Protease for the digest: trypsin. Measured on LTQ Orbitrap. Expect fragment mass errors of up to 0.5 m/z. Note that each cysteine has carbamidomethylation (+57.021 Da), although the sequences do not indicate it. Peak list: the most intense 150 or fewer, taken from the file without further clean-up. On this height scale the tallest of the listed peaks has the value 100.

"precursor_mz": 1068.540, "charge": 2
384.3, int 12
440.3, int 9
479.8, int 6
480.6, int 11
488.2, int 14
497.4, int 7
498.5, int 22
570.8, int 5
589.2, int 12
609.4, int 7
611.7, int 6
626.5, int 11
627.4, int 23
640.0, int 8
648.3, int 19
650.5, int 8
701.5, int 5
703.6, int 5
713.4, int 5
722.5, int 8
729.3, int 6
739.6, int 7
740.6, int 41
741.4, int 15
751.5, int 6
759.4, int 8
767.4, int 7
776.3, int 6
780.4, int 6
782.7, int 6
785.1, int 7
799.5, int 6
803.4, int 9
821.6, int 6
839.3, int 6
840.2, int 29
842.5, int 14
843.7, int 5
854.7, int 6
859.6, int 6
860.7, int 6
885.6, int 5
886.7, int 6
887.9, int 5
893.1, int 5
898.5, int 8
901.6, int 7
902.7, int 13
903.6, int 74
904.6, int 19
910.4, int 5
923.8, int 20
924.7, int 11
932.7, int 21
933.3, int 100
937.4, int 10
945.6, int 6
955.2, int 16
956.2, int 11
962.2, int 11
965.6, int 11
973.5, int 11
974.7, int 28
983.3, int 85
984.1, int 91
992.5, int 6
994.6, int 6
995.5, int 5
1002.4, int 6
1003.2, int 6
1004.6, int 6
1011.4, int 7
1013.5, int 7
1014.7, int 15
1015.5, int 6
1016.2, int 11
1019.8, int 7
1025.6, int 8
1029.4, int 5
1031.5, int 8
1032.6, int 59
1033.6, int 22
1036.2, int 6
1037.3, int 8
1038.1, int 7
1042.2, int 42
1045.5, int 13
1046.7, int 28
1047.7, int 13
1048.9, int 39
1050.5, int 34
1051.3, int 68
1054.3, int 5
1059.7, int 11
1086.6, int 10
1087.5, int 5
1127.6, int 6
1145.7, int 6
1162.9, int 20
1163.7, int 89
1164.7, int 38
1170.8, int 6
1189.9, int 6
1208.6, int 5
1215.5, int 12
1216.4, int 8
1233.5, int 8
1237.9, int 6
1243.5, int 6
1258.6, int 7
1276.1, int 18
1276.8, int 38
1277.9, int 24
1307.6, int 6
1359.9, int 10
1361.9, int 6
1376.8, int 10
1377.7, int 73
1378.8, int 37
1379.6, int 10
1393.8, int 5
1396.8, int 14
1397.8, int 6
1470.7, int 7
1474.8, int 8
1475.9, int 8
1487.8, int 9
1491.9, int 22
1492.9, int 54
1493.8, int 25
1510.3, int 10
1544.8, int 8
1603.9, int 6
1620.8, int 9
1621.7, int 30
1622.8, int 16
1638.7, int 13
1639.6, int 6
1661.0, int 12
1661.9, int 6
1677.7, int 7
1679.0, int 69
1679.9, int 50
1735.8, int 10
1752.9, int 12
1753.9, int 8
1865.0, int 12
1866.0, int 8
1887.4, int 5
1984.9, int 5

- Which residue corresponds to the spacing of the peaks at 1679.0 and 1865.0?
  Peak-to-peak difference 186.0; matches tryptophan (W), residue mass 186.1.

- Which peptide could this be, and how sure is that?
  {"GITWGEDTLMEYLENPK[Label:13C(6)]K[Label:13C(6)]": "99%"}

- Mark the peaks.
  384.3 is y(3)+; 440.3 is b(4)-H2O+; 497.4 is b(5)-H2O+; 498.5 is y(4)+; 609.4 is y(5)-H2O+; 626.5 is b(6)-H2O+; 627.4 is y(5)+; 722.5 is y(6)-H2O+; 740.6 is y(6)+; 759.4 is b(7)+; 840.2 is y(14)++; 842.5 is b(8)-H2O+; 843.7 is b(8)-H2O+ isotope; 885.6 is y(7)-H2O+; 886.7 is y(7)-NH3+; 903.6 is y(7)+; 904.6 is y(7)+ isotope; 933.3 is y(15)++; 945.6 is a(9)+; 973.5 is b(9)+; 1032.6 is y(8)+; 1033.6 is y(8)+ isotope; 1059.7 is p-H2O++; 1086.6 is b(10)-H2O+; 1087.5 is b(10)-H2O+ isotope; 1145.7 is y(9)-H2O+; 1163.7 is y(9)+; 1164.7 is y(9)+ isotope; 1215.5 is b(11)-H2O+; 1216.4 is b(11)-H2O+ isotope; 1233.5 is b(11)+; 1276.8 is y(10)+; 1277.9 is y(10)+ isotope; 1377.7 is y(11)+; 1378.8 is y(11)+ isotope; 1396.8 is b(12)+; 1397.8 is b(12)+ isotope; 1474.8 is y(12)-H2O+; 1475.9 is y(12)-H2O+ isotope; 1492.9 is y(12)+; 1493.8 is y(12)+ isotope; 1603.9 is y(13)-H2O+; 1620.8 is b(14)-H2O+; 1621.7 is y(13)+; 1622.8 is y(13)+ isotope; 1638.7 is b(14)+; 1639.6 is b(14)+ isotope; 1679.0 is y(14)+; 1679.9 is y(14)+ isotope; 1735.8 is b(15)-NH3+; 1752.9 is b(15)+; 1753.9 is b(15)+ isotope; 1865.0 is y(15)+; 1866.0 is y(15)+ isotope

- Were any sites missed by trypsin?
  Count: 0.

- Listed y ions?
  y3, y4, y5, y6, y7, y8, y9, y10, y11, y12, y13, y14 and y15.

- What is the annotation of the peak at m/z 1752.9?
  m/z 1752.9 is identified as b(15)+, representing the first 15 residues (GITWGEDTLMEYLEN), charge 1+.

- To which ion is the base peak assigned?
  The peak at m/z 933.3 is the ion y(15)++, which here means the last 15 residues (WGEDTLMEYLENPKK), charge 2+.